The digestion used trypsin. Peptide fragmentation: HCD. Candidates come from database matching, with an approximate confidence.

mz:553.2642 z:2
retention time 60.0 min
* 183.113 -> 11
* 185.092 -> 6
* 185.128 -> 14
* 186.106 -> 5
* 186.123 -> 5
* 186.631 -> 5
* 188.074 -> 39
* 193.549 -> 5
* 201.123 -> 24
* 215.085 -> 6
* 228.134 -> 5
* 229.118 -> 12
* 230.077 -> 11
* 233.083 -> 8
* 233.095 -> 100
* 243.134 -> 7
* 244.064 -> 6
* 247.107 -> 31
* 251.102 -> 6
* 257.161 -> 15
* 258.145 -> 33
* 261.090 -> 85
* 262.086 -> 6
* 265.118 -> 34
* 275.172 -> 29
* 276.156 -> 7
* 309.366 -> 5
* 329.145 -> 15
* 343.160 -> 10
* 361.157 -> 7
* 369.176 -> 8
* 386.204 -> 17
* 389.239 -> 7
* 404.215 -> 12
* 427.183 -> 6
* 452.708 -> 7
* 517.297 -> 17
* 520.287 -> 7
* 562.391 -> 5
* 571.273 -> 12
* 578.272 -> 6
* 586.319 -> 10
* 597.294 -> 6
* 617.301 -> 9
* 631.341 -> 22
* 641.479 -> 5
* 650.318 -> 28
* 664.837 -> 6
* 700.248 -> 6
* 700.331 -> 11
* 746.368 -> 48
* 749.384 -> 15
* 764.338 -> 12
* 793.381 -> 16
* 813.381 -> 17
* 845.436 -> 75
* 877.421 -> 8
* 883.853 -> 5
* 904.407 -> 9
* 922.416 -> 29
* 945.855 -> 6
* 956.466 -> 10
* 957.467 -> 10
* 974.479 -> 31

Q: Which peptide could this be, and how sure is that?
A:
1. MEVDNLEQK (confidence 0.99)

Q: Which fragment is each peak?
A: 201.123 -> int(EV-CO) | 228.134 -> int(NL) | 229.118 -> int(EV) | 230.077 -> int(DN) | 233.095 -> a2 | 243.134 -> int(LE) | 257.161 -> y2-H2O | 258.145 -> y2-NH3 | 261.090 -> b2 | 275.172 -> y2 | 329.145 -> int(VDN) | 343.160 -> int(DNL) | 386.204 -> y3-H2O | 404.215 -> y3 | 517.297 -> y4 | 631.341 -> y5 | 746.368 -> y6 | 845.436 -> y7 | 956.466 -> y8-H2O | 957.467 -> y8-H2O M+1 | 974.479 -> y8

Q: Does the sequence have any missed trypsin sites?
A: It has none.

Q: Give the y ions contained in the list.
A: y2, y3, y4, y5, y6, y7 and y8.

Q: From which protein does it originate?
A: Argininosuccinate synthase (argG, Q8KDE0), residues 43 to 51.

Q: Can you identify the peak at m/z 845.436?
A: Identity of m/z 845.436: y7 - the last 7 residues (VDNLEQK), charge 1+.